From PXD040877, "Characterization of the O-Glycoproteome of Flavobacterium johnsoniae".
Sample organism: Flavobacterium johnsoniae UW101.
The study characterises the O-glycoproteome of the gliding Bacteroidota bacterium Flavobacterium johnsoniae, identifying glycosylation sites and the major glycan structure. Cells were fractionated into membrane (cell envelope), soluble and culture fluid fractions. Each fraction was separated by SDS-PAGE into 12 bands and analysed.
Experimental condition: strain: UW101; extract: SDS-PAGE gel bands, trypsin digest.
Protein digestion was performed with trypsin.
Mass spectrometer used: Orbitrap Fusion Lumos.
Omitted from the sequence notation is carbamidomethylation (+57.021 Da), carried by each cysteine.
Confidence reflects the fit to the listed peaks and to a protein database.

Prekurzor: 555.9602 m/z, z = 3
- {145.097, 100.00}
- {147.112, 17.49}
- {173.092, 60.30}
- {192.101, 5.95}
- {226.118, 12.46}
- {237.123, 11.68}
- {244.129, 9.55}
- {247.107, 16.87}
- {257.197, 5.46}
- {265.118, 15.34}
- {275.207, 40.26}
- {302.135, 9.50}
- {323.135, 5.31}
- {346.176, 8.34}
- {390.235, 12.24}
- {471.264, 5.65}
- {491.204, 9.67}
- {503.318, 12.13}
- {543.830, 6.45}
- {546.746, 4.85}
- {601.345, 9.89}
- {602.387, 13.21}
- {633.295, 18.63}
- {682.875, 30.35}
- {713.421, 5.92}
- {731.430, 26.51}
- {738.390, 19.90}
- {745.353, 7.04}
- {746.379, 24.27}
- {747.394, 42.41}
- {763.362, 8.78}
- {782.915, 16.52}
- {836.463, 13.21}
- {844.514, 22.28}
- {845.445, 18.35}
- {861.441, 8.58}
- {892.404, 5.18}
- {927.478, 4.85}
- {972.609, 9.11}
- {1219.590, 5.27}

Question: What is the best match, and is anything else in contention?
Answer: TAEYN[Deamidated]NKIEVLDKK
Match probability: 90%
Alternative assignments: TAEYNN[Deamidated]KIEVLDKK, 5%
These differ only in where the modification sits.

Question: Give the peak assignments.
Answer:
145.097  a2
147.112  y1
173.092  b2
244.129  int(DK)
257.197  y2-H2O
275.207  y2
302.135  b3
390.235  y3
503.318  y4
543.830  y9++
601.345  y10++
602.387  y5
682.875  y11++
713.421  y6-H2O
731.430  y6
738.390  y12-H2O++
747.394  y12++
782.915  y13++
844.514  y7
972.609  y8

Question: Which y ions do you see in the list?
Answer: y1, y2, y3, y4, y5, y6, y7, y8, y9, y10, y11, y12 and y13.

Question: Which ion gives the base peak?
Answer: Peak m/z 145.097 -> a2: the first 2 residues (TA), charge 1+, minus CO.

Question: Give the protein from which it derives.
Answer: Ribonuclease Y (rny, A5FNQ7), residues 115 to 128.

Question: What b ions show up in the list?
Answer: b2 and b3.